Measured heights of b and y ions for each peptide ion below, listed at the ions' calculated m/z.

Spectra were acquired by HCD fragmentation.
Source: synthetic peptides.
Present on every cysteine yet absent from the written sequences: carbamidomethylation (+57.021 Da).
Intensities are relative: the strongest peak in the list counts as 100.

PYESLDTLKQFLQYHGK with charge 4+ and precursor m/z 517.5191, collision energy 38
147.113 22 y1
171.100 2 y3++
204.134 57 y2
252.632 2 y4++
261.123 69 b2
341.193 100 y3
373.203 5 y6++
390.166 53 b3
446.737 1 y7++
477.198 40 b4
504.257 61 y4
510.767 2 y8++
524.271 2 b9++
574.814 17 y9++
588.301 10 b10++
590.282 8 b5
631.356 5 y10++
632.315 35 y5
657.339 2 y16+++
661.835 6 b11++
681.880 5 y11++
705.309 24 b6
739.394 7 y12++
745.399 28 y6
795.936 2 y13++
806.357 7 b7
839.452 2 y14++
892.468 28 y7
919.441 8 b8
1020.526 18 y8
1047.536 6 b9
1148.621 12 y9
1175.594 3 b10
1261.705 2 y10

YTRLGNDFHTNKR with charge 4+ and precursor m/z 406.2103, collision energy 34
175.119 49 y1
259.656 6 y4++
303.214 9 y2
328.185 57 y5++
401.720 49 y6++
417.257 26 y3
421.219 6 b3
453.241 11 y11+++
459.233 6 y7++
484.235 3 b8++
486.924 77 y12+++
516.255 6 y8++
518.305 100 y4
544.765 6 y9++
591.325 3 b5
601.307 6 y10++
655.363 26 y5
820.395 3 b7

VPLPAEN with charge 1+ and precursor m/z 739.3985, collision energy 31
133.061 2 y1
197.128 19 b2
262.103 10 y2
310.213 7 b3
333.140 7 y3
407.265 4 b4
430.193 100 y4
478.302 4 b5
543.277 10 y5
607.345 6 b6
640.330 10 y6

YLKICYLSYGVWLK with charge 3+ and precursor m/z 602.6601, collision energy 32
147.113 16 y1
260.197 20 y2
273.176 1 y4++
277.155 15 b2
339.686 8 b5++
383.218 7 y6++
405.250 5 b3
421.217 8 b6++
446.276 45 y3
518.334 10 b4
521.276 3 b8++
545.345 9 y4
602.366 97 y5
678.364 40 b5
765.429 56 y6
821.955 2 y13++
841.428 49 b6
852.461 100 y7
954.512 6 b7
965.545 13 y8
1041.544 5 b8
1128.609 4 y9
1288.639 5 y10
1401.724 2 y11

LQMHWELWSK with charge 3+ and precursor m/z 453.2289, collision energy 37
147.113 51 y1
234.145 100 y2
242.150 16 b2
420.224 50 y3
493.248 27 y7++
510.249 4 b4
533.308 26 y4
558.768 1 y8++
662.351 22 y5
825.371 9 b6
848.430 30 y6
985.489 8 y7

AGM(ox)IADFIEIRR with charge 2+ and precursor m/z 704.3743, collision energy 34
129.066 2 b2
175.119 33 y1
276.101 22 b3
331.220 3 y2
389.185 3 b4
417.253 100 y6++
444.304 14 y3
460.222 2 b5
474.767 6 y7++
510.285 6 y8++
566.827 9 y9++
573.347 6 y4
575.249 2 b6
640.345 2 y10++
668.856 1 y11++
686.431 4 y5
722.318 1 b7
833.499 12 y6
948.526 6 y7
1019.563 8 y8
1132.647 2 y9
1233.630 1 b11

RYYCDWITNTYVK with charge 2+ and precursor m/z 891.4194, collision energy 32
147.113 46 y1
246.181 38 y2
409.245 30 y3
579.755 20 b8++
687.301 28 b10++
758.293 63 b5
944.372 53 b6
1057.456 100 b7
1158.504 39 b8
1272.547 22 b9
1536.658 46 b11
1635.726 20 b12

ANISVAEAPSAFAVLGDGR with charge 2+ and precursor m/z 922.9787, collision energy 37
175.119 10 y1
186.087 47 b2
232.140 62 y2
299.171 10 b3
347.167 3 y3
386.203 8 b4
404.189 9 y4
485.272 2 b5
517.273 11 y5
545.288 4 y11++
556.309 3 b6
616.341 7 y6
685.352 3 b7
687.378 6 y7
834.447 5 y8
905.484 4 y9
992.516 4 y10
1089.569 100 y11
1160.606 39 y12
1289.648 24 y13
1360.686 41 y14
1459.754 9 y15
1546.786 11 y16

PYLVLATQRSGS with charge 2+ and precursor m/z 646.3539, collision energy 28
261.123 91 b2
374.207 100 b3
406.204 7 y4
473.276 46 b4
521.806 5 b9++
534.263 10 y5
565.322 3 b10++
586.360 17 b5
593.833 3 b11++
635.311 36 y6
657.397 9 b6
706.348 70 y7
758.445 1 b7
819.432 84 y8
918.500 46 y9
1031.584 43 y10
1194.648 9 y11

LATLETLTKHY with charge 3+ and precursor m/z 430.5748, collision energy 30
182.081 19 y1
185.128 57 b2
274.645 5 y4++
286.176 9 b3
319.140 100 y2
381.711 18 y6++
446.232 30 y7++
447.235 23 y3
502.774 52 y8++
548.283 48 y4
553.298 65 y9++
588.817 51 y10++
661.367 31 y5
762.414 77 y6
891.457 82 y7
1004.541 15 y8

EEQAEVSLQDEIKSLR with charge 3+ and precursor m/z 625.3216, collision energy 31
175.119 10 y1
259.092 10 b2
288.203 4 y2
308.711 2 y5++
373.232 1 y6++
375.235 24 y3
387.151 6 b3
430.745 5 y7++
458.188 3 b4
494.775 20 y8++
503.330 20 y4
551.317 29 y9++
587.231 2 b5
594.833 100 y10++
616.414 13 y5
644.367 58 y11++
708.888 29 y12++
744.407 32 y13++
745.457 16 y6
808.436 5 y14++
860.484 29 y7
988.542 25 y8
1101.626 7 y9
1188.658 16 y10
1287.727 3 y11

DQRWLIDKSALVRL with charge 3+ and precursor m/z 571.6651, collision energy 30
288.203 3 y2
293.640 2 b4++
350.182 5 b5++
387.271 15 y3
393.763 26 y7++
400.194 6 b3
406.724 2 b6++
451.277 12 y8++
500.355 23 y4
507.819 4 y9++
528.285 13 b8++
564.361 3 y10++
571.393 38 y5
571.801 15 b9++
586.273 10 b4
607.320 5 b10++
657.401 4 y11++
658.425 100 y6
699.357 40 b5
786.520 11 y7
812.441 42 b6
901.547 26 y8
927.468 38 b7
1014.631 3 y9
1055.563 4 b8

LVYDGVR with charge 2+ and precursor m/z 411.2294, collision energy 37
175.119 38 y1
213.160 8 b2
274.187 2 y2
331.209 100 y3
446.236 16 y4
609.299 59 y5
708.367 13 y6